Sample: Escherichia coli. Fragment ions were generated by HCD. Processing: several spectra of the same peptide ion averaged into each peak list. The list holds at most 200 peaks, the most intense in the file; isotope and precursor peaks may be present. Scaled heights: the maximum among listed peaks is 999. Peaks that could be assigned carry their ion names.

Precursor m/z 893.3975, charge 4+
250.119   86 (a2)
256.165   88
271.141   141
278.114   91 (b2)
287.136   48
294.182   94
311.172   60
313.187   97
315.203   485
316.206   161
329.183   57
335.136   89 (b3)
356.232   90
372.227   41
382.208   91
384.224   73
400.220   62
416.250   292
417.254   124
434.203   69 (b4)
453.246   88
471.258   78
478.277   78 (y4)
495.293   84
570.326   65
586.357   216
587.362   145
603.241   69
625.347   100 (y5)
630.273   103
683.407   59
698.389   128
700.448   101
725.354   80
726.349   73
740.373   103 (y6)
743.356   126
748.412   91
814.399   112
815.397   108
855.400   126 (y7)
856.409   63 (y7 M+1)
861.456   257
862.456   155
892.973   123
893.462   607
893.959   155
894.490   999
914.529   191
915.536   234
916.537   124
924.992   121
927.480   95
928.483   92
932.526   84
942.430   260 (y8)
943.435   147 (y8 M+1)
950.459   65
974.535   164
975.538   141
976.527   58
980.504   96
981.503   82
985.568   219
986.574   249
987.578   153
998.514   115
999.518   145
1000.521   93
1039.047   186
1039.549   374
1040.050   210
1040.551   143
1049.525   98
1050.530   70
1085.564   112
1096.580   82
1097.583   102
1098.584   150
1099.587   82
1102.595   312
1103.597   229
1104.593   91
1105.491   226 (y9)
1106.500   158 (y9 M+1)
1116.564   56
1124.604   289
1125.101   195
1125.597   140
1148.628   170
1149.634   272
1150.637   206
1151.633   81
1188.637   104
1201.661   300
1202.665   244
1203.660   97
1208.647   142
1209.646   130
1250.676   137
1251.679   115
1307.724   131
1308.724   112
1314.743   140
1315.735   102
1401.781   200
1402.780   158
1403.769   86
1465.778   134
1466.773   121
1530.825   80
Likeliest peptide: NYGVVYDALGYTDM(ox)LPEFGGDTAYSDDFFVGR
Confidence in the match: very likely
Alternatives: none close
Modified residues: oxidation on M14
Chemical formula: C162H224N36O54S
Share of listed intensity explained: 10%
Bonds covered: 9 of 31
Taxon: Escherichia coli
Residues the ladder does not order: N1-Y2, V5-A23, F29-R32